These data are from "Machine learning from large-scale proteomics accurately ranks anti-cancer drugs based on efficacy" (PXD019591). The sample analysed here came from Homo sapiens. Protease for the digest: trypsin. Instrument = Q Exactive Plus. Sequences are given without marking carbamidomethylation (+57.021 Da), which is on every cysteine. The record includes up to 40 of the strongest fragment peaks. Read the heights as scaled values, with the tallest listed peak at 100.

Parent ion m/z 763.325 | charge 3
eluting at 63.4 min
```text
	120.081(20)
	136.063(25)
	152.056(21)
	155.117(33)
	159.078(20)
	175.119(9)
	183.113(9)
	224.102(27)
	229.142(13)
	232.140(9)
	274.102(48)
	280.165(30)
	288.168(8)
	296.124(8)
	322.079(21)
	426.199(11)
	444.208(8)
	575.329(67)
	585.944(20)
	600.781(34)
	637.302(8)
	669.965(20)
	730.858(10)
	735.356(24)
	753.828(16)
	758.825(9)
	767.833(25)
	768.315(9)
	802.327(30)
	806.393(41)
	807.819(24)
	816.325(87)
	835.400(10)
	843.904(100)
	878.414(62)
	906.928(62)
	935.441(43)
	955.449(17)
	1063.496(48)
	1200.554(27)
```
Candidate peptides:
- S(+79.97)LPGS(+79.97)PEFLHQEACPFVGR	confident
Modified residues: phosphorylation on S1 and phosphorylation on S5
Molecular formula: C95H144N26O34P2S
Explained intensity: 59%
Bond coverage: 11 of 18
Protein match: Dual specificity testis-specific protein kinase 2 (TESK2, Q96S53)
Residues: 456-474
Protein's organism: Homo sapiens
Neutral mass: 2286.953 Da
Peak assignments:
```text
	120.081(20) immonium F
	136.063(25) unassigned
	152.056(21) unassigned
	155.117(33) unassigned
	159.078(20) unassigned
	175.119(9) y1
	183.113(9) b2-H3PO4
	224.102(27) unassigned
	229.142(13) unassigned
	232.140(9) y2
	274.102(48) unassigned
	280.165(30) b3-H3PO4
	288.168(8) y5²⁺
	296.124(8) unassigned
	322.079(21) int PGS(+79.97)
	426.199(11) unassigned
	444.208(8) unassigned
	575.329(67) y5
	585.944(20) unassigned
	600.781(34) y10²⁺
	637.302(8) unassigned
	669.965(20) y17³⁺
	730.858(10) y12²⁺
	735.356(24) y6
	753.828(16) unassigned
	758.825(9) unassigned
	767.833(25) unassigned
	768.315(9) unassigned
	802.327(30) unassigned
	806.393(41) y7
	807.819(24) unassigned
	816.325(87) unassigned
	835.400(10) unassigned
	843.904(100) y14²⁺
	878.414(62) y15-H3PO4²⁺
	906.928(62) y16-H3PO4²⁺
	935.441(43) y8
	955.449(17) y17-H3PO4²⁺
	1063.496(48) y9
	1200.554(27) y10
```